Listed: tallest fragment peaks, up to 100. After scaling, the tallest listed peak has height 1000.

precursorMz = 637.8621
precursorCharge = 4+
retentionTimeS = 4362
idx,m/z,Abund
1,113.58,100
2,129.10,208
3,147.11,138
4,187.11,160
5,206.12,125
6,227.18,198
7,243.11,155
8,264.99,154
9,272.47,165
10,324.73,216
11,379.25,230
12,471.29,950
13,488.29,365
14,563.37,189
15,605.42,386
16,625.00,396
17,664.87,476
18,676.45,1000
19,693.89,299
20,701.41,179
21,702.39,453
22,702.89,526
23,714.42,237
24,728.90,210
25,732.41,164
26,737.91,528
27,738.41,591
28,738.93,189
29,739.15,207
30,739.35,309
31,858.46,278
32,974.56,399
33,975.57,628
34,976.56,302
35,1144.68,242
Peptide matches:
  KHLLLAPSDVAGW[+15.9949]GIFIKDPVQK, 0.75
Marked peaks: {"y1-H2O": 129.10, "y1": 147.11, "int(LL)": 227.18, "b3": 379.25, "y4": 471.29, "b9(2+)": 488.29, "b5": 605.42, "y17(3+)": 625.00, "y11-H2O(2+)": 664.87, "b6": 676.45, "b13-H2O(2+)": 693.89, "y12(2+)": 702.39, "b13(2+)": 702.89, "y6": 714.42, "y13-H2O(2+)": 728.90, "y13(2+)": 737.91, "y13(2+)+i": 738.41, "y8": 974.56, "b9": 975.57, "y10": 1144.68}

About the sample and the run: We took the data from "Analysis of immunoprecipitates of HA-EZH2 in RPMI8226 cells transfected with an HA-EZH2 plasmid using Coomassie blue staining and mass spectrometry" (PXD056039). The sample was obtained from Homo sapiens. Conditions of this sample: strain: RPMI8226; material: myeloma cell line immunoprecipitate; genotype: transfected with HA-EZH2 plasmid; treatment: anti-HA immunoprecipitation (bait HA-EZH2); extract: anti-HA immunoprecipitate, SDS-PAGE gel band, trypsin digest. The sample was digested using trypsin. Fragmentation was carried out by HCD, with LTQ Orbitrap as the instrument.